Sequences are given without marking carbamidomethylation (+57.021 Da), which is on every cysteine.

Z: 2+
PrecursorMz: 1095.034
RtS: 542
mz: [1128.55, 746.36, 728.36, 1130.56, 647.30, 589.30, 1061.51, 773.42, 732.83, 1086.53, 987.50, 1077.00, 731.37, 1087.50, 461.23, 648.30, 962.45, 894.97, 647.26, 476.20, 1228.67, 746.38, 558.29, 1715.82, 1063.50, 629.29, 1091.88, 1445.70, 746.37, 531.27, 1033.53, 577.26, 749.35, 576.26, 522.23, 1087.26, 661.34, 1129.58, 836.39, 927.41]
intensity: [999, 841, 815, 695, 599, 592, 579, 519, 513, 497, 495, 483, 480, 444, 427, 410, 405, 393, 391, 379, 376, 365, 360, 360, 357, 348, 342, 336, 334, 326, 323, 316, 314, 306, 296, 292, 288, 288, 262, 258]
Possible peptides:
#1 SGASTATAVTDVPSGNLAGAGEAGK [fairly high]
PTMs: none
Bond coverage: 9 of 24
Source protein: Coronin-1B (Coro1b, Q9WUM3)
Residues: 423-447
Species: Mus musculus
Residues whose order the peaks leave open: S1-A3, S4-T7, T10-D11, P13-N16, L17-A18, G19-A20, G21-K25
Peak identities: 1128.55 = y13, 728.36 = b9-18, 647.30 = b8, 589.30 = y7, 1061.51 = b12, 773.42 = y9, 1086.53 = p-17^2+, 987.50 = y22^2+, 461.23 = y5, 962.45 = b11, 629.29 = b8-18, 746.37 = b9, 1033.53 = a12, 576.26 = b7

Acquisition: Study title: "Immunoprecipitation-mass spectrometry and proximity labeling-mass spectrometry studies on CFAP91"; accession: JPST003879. The analysed material came from Mus musculus. Experimental condition: method: nanoLC-MS/MS, timsTOF Pro. Proteins were digested with trypsin.